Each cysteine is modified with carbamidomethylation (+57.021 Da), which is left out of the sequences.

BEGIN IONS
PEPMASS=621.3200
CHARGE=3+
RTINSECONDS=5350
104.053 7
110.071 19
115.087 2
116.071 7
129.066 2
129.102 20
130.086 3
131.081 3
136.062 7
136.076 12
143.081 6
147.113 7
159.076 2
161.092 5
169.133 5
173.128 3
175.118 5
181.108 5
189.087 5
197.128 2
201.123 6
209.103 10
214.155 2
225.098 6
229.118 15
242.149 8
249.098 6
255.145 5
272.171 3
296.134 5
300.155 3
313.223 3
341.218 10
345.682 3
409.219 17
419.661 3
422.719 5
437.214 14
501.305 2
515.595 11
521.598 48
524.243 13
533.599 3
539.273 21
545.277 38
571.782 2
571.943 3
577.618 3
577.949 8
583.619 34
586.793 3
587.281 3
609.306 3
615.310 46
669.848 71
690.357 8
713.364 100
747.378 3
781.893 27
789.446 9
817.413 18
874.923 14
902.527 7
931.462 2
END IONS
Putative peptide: LDAHSPRPSGPGPSSFPR (90%)
Chemical formula: C81H124N26O25
Precursor error: +8.1 ppm
Matched intensity: 72%
From protein: Msx2-interacting protein (SPEN, Q96T58)
Precursor neutral mass: 1860.938 Da
Residues whose order the peaks leave open: P6-G10, P13-F16
Marked peaks: immonium H = 110.071, y1 = 175.118, int(AH-CO) = 181.108, a2 = 201.123, int(AH) = 209.103, int(HS) = 225.098, b2 = 229.118, y2-NH3 = 255.145, y2 = 272.171, int(AHS) = 296.134, b3 = 300.155, y6++ = 345.682, a4 = 409.219, y8++ = 422.719, b4 = 437.214, y15+++ = 521.598, b5 = 524.243, y16+++ = 545.277, y17+++ = 583.619, b12++ = 586.793, precursor-H2O+++ = 615.310, y13++ = 669.848, y6 = 690.357, y14++ = 713.364, y7 = 747.378, y15++ = 781.893, y16++ = 817.413, y17++ = 874.923, precursor++ = 931.462

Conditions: The biological material was derived from Homo sapiens. The study develops serial RNA interactome capture (serIC), repeated oligo-dT purification of UV-crosslinked poly(A) RNA-protein complexes, and applies it to nuclei of proliferating K562 cells to define the nuclear RNA-binding proteome. UV-crosslinked samples are compared with non-crosslinked controls across several replicate experiments. Whole proteomes of nuclear and cytoplasmic fractions are also measured for protein abundance. Sample conditions: strain: K562; material: nuclei; treatment: UV crosslinking; dose: 0.4 J/cm2 UVC; extract: serial poly(A) RNA interactome capture; method: nanoLC-MS/MS Q Exactive Plus, data-dependent; fraction: strong anion exchange pH 11. Enzyme: trypsin. Ions fragmented via HCD.